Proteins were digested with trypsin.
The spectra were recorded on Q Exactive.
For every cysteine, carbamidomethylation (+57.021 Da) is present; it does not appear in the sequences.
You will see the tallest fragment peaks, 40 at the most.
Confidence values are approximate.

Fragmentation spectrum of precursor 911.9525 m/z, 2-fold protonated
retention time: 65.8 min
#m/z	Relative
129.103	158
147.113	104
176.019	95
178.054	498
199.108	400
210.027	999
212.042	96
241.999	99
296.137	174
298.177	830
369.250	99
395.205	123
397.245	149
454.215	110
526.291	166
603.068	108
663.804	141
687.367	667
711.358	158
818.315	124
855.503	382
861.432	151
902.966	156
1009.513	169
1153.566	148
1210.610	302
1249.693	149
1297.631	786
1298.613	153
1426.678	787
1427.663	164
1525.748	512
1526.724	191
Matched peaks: b(3) (298.177) | y(14) (1426.678) | y(13) (1297.631) | y(15) (1525.748) | b(2) (199.108) | y(12) (1210.610) | y(9) (1009.513) | b(5) (526.291) | y(5) (711.358) | y(1)-18 (129.103) | parent-18(2+) (902.966) | y(17)(2+) (861.432) | b(4) (397.245) | y(11) (1153.566) | y(3) (454.215) | y(1) (147.113) | a(4) (369.250)
Ranking:
- TPVVESGGSGAGIKEFCK 0.99
Modifications: only the fixed ones | Monoisotopic mass: 1821.8931 Da | Precursor error: -1.5 ppm | Intensity explained: 55% | Order taken from the database: G8-S9, G10-I13, K14-E15, F16-C17